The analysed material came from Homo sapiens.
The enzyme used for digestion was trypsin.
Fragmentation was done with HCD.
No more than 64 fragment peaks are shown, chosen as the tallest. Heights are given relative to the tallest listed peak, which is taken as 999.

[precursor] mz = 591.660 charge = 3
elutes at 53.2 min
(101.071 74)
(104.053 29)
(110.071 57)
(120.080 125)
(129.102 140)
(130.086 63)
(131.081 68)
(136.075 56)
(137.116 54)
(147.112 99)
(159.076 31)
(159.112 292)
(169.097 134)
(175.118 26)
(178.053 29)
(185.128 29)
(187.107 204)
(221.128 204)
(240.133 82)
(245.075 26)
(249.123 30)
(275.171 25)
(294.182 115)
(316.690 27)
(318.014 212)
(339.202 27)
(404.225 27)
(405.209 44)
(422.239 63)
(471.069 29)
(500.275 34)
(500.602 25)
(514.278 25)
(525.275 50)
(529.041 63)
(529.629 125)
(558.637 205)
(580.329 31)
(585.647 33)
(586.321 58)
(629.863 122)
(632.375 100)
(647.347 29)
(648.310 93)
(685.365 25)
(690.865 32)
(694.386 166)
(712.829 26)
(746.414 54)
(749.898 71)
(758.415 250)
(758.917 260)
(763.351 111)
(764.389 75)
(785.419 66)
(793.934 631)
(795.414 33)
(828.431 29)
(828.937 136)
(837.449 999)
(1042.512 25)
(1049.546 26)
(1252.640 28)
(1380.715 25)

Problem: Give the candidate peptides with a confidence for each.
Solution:
* VSAQEVRKENPLQFK (99%)

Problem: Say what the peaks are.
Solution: 147.112 is y1; 294.182 is y2; 422.239 is y3; 632.375 is y5; 316.690 is y5 2+; 746.414 is y6; 580.329 is y9 2+; 629.863 is y10 2+; 694.386 is y11 2+; 758.415 is y12 2+; 793.934 is y13 2+; 529.629 is y13 3+; 837.449 is y14 2+; 558.637 is y14 3+; 187.107 is b2; 514.278 is b9 2+; 129.102 is y1-H2O; 130.086 is y1-NH3; 404.225 is y3-H2O; 405.209 is y3-NH3; 749.898 is y12-NH3 2+; 785.419 is y13-NH3 2+; 828.937 is y14-NH3 2+; 169.097 is b2-H2O; 240.133 is b3-H2O; 159.112 is a2; 131.081 is int. SA-CO; 159.076 is int. SA; 339.202 is int. PLQ; 101.071 is imm. Q; 120.080 is imm. F; 758.917 is y12 2+ isotope